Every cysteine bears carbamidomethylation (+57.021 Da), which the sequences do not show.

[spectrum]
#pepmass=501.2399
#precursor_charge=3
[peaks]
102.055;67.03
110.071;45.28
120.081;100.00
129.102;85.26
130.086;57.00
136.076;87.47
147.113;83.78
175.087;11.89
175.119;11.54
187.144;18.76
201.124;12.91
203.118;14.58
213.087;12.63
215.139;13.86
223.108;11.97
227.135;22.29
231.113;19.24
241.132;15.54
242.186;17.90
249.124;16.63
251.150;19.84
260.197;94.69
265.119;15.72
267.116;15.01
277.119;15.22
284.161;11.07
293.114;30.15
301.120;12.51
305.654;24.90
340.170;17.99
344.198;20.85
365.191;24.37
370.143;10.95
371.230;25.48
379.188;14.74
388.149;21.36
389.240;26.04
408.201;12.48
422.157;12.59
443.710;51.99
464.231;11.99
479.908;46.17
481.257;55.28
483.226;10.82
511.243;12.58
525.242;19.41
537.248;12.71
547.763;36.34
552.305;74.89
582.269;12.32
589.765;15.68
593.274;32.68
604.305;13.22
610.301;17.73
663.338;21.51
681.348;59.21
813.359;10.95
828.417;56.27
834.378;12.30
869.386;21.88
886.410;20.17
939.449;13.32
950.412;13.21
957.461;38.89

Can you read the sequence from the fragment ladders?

Since the precursor at m/z 501.2399 has charge 3+, its neutral mass is 1500.698 Da.

For the y series, read from the C-terminus and start from water plus a proton (19.018):
y1 147.113: +128.095 = K
y2 260.197: +113.084 = L/I
y3 389.240: +129.043 = E
y4 552.305: +163.065 = Y
y5 681.348: +129.043 = E
y6 828.417: +147.069 = F
y7 957.461: +129.044 = E
Subtracting the last y ion from MH+: 544.24 = a gap, left open

b series, reading in from the N-terminus, initial value a proton (1.007):
b? 408.201: +407.194 = a gap, left open
b? 950.412: +542.211 = a gap, left open

The complement of y 957.461 lies 137.05 from b 408.201: H

The steps fix <407.194>HEFEYELK, where a mass stands for residues that they leave open. Mass does not tell L from I, so L stands for either.

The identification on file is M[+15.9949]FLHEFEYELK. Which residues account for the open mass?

- M[+15.9949]FL: calculated 407.188, observed 407.194
Peptide mass: 1500.696 Da (calculated).

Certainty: very strong, 99%
Peak assignments: immonium E at 102.055; immonium H at 110.071; immonium F at 120.081; y1-H2O at 129.102; y1-NH3 at 130.086; immonium Y at 136.076; y1 at 147.113; b2-CH4SO at 231.113; y2-H2O at 242.186; internal EF-CO at 249.124; internal LH at 251.150; y2 at 260.197; internal EY-CO at 265.119; a2 at 267.116; internal EF at 277.119; internal EY at 293.114; b3-CH4SO at 344.198; y3-H2O at 371.230; y3 at 389.240; b3 at 408.201; internal EYE at 422.157; parent-CH4SO³⁺ at 479.908; b4-CH4SO at 481.257; y8²⁺ at 547.763; y4 at 552.305; y9²⁺ at 604.305; b5-CH4SO at 610.301; y5-H2O at 663.338; y5 at 681.348; y6 at 828.417; b7-CH4SO at 886.410; y7-H2O at 939.449; b7 at 950.412; y7 at 957.461